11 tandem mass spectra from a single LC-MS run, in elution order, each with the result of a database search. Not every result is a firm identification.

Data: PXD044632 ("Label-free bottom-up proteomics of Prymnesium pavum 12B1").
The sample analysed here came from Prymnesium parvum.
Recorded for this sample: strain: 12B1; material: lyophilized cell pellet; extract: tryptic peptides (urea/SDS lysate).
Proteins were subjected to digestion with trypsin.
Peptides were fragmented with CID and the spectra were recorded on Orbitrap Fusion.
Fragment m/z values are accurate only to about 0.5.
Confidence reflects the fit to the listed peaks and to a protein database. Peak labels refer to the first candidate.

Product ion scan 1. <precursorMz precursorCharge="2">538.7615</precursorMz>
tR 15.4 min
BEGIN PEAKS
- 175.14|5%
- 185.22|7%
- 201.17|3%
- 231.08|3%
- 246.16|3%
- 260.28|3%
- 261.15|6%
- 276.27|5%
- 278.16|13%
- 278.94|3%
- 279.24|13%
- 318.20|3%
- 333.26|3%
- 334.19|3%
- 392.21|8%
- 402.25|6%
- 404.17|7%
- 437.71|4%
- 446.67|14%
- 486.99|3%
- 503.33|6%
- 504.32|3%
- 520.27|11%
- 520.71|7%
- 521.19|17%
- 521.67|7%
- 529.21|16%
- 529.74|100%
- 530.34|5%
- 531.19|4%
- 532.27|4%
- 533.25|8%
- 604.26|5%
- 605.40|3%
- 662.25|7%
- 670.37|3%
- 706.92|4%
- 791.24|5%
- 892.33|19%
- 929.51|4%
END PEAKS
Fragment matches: 175.14 = y1, 185.22 = b2, 276.27 = y2, 404.17 = y3, 446.67 = y7 2+, 529.74 = precursor-H2O 2+, 533.25 = y4, 662.25 = y5, 791.24 = y6, 892.33 = y7
Sequence: LATEEEQTR
Conf.: 0.99
Lower-ranked matches: none close

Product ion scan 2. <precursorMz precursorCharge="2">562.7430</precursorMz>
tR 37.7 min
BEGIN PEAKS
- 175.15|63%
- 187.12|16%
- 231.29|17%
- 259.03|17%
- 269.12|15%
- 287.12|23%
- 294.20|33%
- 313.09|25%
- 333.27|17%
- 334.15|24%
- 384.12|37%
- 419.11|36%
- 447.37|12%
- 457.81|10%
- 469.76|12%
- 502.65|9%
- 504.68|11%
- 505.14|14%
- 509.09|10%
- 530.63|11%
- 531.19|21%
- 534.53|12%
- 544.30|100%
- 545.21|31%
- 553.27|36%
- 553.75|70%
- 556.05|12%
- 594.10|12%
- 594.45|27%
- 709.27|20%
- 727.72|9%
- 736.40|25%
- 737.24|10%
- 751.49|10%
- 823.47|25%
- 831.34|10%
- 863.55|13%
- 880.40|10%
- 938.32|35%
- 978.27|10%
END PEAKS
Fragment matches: 187.12 = b2, 269.12 = y5 2+, 294.20 = y2, 469.76 = y9 2+, 531.19 = b5, 553.75 = precursor-H2O 2+, 594.45 = y6, 709.27 = y7, 823.47 = y8, 831.34 = b9, 938.32 = y9, 978.27 = b10
Sequence: DADNDGGSVFK
Conf.: 0.99
Lower-ranked matches: none close

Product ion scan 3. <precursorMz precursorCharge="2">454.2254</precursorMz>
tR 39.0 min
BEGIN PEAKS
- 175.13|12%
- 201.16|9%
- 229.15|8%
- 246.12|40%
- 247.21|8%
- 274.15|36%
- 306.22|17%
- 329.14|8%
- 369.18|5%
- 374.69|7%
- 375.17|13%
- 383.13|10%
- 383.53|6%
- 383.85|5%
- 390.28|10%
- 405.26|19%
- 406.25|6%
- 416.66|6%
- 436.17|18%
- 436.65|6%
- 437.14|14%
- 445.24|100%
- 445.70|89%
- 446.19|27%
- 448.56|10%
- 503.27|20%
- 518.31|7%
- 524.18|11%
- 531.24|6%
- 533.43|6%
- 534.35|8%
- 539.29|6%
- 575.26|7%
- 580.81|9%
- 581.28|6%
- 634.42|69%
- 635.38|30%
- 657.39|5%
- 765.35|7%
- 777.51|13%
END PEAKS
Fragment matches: 175.13 = y1, 246.12 = a2, 274.15 = b2, 306.22 = y2, 375.17 = b3, 405.26 = y3, 406.25 = y3 13C, 445.24 = precursor-H2O 2+, 503.27 = b4, 533.43 = y4, 634.42 = y5, 635.38 = y5 13C
Sequence: C[+57.0215]LTQVMR
Conf.: 0.95
Lower-ranked matches: none close

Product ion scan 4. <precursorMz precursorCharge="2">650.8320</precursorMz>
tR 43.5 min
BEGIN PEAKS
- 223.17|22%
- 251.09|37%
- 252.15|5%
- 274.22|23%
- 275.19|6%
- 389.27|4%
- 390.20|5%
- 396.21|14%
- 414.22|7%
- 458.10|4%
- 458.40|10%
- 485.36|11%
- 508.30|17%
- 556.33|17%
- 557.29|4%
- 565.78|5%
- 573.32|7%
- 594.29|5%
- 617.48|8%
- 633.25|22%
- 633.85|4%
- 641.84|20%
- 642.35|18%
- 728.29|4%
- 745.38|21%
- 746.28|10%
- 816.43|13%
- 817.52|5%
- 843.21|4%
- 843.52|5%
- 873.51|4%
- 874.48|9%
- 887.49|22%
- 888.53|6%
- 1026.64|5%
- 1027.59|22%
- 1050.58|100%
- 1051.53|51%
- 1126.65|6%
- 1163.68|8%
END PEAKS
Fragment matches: 223.17 = a2, 251.09 = b2, 396.21 = b3-H2O, 414.22 = b3, 458.40 = y4, 485.36 = b4, 556.33 = b5, 557.29 = b5 13C, 573.32 = y5, 641.84 = precursor-H2O 2+, 745.38 = y7, 746.28 = y7 13C, 816.43 = y8, 817.52 = y8 13C, 843.52 = b8, 887.49 = y9, 888.53 = y9 13C, 1050.58 = y10, 1051.53 = y10 13C, 1126.65 = b11, 1163.68 = y11
Sequence: HIYAAGDDAVIR
Conf.: 0.98
Lower-ranked matches: none close

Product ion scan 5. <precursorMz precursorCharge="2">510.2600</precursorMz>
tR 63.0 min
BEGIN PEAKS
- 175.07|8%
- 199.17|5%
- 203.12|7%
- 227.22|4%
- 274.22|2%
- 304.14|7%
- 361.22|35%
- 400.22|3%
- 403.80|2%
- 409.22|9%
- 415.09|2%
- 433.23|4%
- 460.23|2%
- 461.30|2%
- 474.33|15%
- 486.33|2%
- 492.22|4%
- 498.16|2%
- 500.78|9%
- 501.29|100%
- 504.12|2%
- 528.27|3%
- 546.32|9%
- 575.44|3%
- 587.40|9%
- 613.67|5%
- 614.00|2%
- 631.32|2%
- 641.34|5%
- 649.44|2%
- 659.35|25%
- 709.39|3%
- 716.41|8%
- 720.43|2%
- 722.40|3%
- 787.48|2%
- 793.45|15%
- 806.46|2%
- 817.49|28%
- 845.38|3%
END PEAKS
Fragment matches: 203.12 = b2, 361.22 = y3, 409.22 = y7 2+, 433.23 = b4, 474.33 = y4, 501.29 = precursor-H2O 2+, 528.27 = b5-H2O, 546.32 = b5, 587.40 = y5, 641.34 = b6-H2O, 659.35 = b6, 716.41 = y6 or b7, 817.49 = y7, 845.38 = b8
Sequence: AMTELLGER
Conf.: 0.99
Lower-ranked matches: none close

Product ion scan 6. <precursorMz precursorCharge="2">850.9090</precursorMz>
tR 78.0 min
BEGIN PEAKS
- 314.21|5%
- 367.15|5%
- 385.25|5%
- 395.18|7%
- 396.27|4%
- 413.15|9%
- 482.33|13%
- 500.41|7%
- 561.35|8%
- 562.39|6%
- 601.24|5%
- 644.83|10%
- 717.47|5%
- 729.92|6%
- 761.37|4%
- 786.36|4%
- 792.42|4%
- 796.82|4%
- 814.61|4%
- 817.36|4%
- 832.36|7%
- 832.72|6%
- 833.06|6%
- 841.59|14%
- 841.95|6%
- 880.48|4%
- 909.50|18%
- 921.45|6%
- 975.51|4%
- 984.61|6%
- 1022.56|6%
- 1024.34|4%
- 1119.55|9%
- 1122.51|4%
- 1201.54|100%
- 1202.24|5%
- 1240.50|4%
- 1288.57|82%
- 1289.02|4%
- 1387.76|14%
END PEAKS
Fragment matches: 314.21 = b3, 385.25 = a4, 395.18 = b4-H2O, 413.15 = b4, 482.33 = b5-H2O, 500.41 = b5, 601.24 = y11 2+, 644.83 = y12 2+, 717.47 = y7, 729.92 = y14 2+, 786.36 = y15 2+, 841.59 = precursor-H2O 2+, 975.51 = y9, 984.61 = b9, 1201.54 = y11, 1288.57 = y12, 1387.76 = y13
Sequence: ELAVSPEEEDAIEAAK
Conf.: 0.90
Lower-ranked matches: none close

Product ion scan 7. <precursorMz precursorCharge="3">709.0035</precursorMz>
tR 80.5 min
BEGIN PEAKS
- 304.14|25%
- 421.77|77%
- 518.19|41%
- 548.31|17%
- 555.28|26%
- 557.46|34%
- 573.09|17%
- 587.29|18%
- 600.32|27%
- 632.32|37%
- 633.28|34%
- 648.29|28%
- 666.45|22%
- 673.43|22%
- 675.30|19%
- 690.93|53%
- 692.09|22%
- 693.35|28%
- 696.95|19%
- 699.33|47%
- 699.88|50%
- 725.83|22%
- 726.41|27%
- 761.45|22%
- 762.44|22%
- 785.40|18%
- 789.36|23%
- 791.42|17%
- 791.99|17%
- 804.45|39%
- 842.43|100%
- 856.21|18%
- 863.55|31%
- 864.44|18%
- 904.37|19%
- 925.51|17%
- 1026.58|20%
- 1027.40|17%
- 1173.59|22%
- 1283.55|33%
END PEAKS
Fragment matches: 304.14 = y2, 421.77 = y7 2+, 518.19 = y4, 548.31 = b5, 600.32 = y5-NH3, 690.93 = b13 2+, 693.35 = b6-H2O, 789.36 = y14 2+, 804.45 = b15 2+, 842.43 = y7, 904.37 = y16-H2O 2+, 1283.55 = b12
Sequence: VVTTFYPSDGSEPQVVDER
Conf.: 0.60
Lower-ranked matches: none close

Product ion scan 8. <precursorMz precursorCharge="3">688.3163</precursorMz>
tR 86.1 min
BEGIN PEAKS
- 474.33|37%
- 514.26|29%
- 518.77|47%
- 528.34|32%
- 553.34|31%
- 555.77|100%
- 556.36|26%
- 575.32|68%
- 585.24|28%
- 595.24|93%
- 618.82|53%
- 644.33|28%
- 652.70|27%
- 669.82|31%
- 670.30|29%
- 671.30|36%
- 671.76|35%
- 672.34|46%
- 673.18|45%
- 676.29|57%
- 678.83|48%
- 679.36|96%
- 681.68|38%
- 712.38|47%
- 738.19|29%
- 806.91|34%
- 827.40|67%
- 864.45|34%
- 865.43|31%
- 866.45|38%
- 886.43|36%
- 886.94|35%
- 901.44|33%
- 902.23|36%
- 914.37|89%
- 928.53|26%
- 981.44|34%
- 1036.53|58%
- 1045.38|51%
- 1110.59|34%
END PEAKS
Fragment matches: 514.26 = y8 2+, 518.77 = b10 2+, 575.32 = b11 2+, 585.24 = y10 2+, 618.82 = b12 2+, 644.33 = y17-H2O 3+ or y17-NH3 3+, 676.29 = b13 2+, 679.36 = b6, 712.38 = y5, 806.91 = b15 2+, 827.40 = y6, 914.37 = y7, 1036.53 = b10
Sequence: DSIHPEQSAALSDFNFER
Conf.: 0.90
Lower-ranked matches: none close

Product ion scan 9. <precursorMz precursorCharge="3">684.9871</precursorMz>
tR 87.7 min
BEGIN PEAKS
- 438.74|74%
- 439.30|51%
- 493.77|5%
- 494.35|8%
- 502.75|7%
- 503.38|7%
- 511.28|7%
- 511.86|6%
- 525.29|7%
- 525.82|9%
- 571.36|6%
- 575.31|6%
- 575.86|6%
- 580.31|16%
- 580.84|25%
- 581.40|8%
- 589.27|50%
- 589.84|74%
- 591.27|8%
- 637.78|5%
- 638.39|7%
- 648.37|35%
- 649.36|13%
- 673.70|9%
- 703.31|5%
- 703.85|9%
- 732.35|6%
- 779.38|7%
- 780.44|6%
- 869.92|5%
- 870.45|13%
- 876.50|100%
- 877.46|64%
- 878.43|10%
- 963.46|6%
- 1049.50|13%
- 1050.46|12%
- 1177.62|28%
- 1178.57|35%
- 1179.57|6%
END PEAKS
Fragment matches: 438.74 = y8 2+, 493.77 = y9-H2O 2+, 502.75 = y9 2+, 525.29 = b9 2+, 580.31 = b10-H2O 2+ or y14 3+, 589.27 = b10 2+, 591.27 = y5, 637.78 = b11 2+, 648.37 = y6, 649.36 = y6 13C, 703.31 = b12 2+, 779.38 = y7, 869.92 = y14 2+, 876.50 = y8, 877.46 = y8 13C, 1049.50 = b9, 1177.62 = b10
Sequence: GASVYTHWFQPMGSTEVR
Conf.: 0.90
Lower-ranked matches: none close

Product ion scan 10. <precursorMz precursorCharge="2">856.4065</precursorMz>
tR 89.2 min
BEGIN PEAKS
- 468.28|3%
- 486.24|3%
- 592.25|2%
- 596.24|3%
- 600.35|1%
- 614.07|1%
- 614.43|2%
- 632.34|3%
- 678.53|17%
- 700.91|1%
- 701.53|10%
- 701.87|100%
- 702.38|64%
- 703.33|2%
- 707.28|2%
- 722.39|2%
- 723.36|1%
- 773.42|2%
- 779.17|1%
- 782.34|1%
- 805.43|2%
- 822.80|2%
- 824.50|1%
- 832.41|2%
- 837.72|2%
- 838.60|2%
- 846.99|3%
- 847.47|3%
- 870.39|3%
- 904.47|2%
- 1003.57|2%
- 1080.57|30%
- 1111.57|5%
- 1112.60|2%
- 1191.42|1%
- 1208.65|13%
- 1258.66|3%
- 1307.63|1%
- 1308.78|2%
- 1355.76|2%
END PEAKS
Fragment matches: 486.24 = b5-H2O, 632.34 = b6, 701.53 = a7, 707.28 = y6, 824.50 = b8-H2O, 847.47 = precursor-H2O 2+, 870.39 = y7, 1080.57 = y9, 1208.65 = y10
Sequence: MSVSVQPLYDTMNAR
Conf.: 0.90
Lower-ranked matches: none close

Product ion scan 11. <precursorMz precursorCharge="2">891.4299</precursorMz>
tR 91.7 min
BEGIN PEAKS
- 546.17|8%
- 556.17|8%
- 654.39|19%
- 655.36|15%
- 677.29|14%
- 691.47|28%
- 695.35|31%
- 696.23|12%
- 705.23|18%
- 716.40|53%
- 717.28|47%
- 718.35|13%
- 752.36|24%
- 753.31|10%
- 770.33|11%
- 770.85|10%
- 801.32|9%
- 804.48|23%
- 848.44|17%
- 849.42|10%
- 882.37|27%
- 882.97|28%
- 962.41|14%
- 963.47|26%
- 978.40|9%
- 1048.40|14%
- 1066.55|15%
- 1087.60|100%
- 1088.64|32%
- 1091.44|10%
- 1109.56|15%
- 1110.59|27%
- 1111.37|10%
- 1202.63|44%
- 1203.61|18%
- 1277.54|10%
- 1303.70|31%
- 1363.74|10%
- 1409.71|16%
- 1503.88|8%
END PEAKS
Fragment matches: 677.29 = b6-H2O, 691.47 = y7, 695.35 = b6, 696.23 = b6 13C, 752.36 = y15 2+, 804.48 = y8, 882.37 = precursor-H2O 2+, 978.40 = b9, 1087.60 = y11, 1088.64 = y11 13C, 1091.44 = b10, 1202.63 = y12, 1203.61 = y12 13C, 1277.54 = b12, 1303.70 = y13, 1503.88 = y15
Sequence: FMSLTDPSVLGEGETAK
Conf.: 0.90
Lower-ranked matches: none close